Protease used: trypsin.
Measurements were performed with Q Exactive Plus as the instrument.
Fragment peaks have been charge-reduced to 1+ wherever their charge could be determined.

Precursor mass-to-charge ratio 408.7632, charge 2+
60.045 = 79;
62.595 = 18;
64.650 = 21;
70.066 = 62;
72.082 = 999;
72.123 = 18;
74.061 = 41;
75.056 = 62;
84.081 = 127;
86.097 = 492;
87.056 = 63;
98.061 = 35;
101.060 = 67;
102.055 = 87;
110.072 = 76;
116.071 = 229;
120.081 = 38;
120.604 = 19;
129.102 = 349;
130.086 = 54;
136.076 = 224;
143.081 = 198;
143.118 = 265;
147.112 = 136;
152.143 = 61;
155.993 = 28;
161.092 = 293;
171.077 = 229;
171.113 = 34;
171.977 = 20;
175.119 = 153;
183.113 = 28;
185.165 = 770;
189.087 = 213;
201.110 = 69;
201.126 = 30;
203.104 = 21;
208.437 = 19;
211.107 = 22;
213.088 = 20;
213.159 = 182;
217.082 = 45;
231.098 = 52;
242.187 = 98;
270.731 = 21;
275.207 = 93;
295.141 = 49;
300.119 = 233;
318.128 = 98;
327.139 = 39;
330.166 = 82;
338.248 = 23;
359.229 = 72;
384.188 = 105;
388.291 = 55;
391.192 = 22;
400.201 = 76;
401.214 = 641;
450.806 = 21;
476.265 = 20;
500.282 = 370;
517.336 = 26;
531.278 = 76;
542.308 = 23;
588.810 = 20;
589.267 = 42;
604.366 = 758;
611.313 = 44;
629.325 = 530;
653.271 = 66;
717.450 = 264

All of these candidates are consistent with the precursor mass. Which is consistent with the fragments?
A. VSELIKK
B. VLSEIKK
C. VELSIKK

B: VLSEIKK.

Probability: 0.95
Explained peaks:
m/z 60.045: imm(S)
m/z 72.082: imm(V)
m/z 84.081: imm(K-17)
m/z 86.097: imm(L/I)
m/z 102.055: imm(E)
m/z 129.102: y1-18
m/z 130.086: y1-17
m/z 147.112: y1
m/z 185.165: a2
m/z 213.159: b2
m/z 275.207: y2
m/z 330.166: internal-LSE
m/z 359.229: y6^2+
m/z 388.291: y3
m/z 517.336: y4
m/z 604.366: y5
m/z 717.450: y6